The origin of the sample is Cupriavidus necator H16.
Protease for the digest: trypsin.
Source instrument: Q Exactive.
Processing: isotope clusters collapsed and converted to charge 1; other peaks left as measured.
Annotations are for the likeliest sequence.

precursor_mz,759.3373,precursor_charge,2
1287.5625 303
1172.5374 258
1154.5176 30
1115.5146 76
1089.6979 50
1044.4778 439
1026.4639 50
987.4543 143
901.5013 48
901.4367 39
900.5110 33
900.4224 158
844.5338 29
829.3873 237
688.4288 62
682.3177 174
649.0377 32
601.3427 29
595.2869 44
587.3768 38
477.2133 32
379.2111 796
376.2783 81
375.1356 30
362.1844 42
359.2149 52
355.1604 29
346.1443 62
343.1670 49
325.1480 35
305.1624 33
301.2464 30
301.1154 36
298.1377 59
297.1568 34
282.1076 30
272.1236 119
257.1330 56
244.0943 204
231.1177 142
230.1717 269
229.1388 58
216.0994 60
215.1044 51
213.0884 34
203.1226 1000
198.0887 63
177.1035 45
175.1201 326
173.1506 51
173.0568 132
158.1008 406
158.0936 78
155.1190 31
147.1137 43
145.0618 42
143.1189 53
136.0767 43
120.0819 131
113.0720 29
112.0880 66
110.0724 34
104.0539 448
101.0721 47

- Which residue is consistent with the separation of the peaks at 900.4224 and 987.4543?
  The peaks are 87.0319 apart, matching serine (S) with residue mass 87.0320.

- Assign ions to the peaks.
  - 175.1201: y1
- 379.2111: y3
- 595.2869: y5
- 682.3177: y6
- 829.3873: y7
- 900.4224: y8
- 987.4543: y9
- 1044.4778: y10
- 1115.5146: y11
- 1172.5374: y12
- 1287.5625: y13
- 231.1177: b2
- 346.1443: b3
- 158.0936: y1-17
- 305.1624: y2-17
- 362.1844: y3-17
- 477.2133: y4-17
- 1026.4639: y10-18
- 1154.5176: y12-18
- 203.1226: a2
- 145.0618: int. GS
- 173.0568: int. DG
- 198.0887: int. AGS-18
- 215.1044: int. VD
- 216.0994: int. AGS
- 244.0943: int. DGA
- 272.1236: int. VDG
- 301.1154: int. DGAG
- 104.0539: imm(M)
- 112.0880: imm(R-17)
- 120.0819: imm(F)

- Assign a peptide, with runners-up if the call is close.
  MVDGAGSAFSTDGFR (prob. 0.99)

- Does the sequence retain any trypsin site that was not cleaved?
  None present.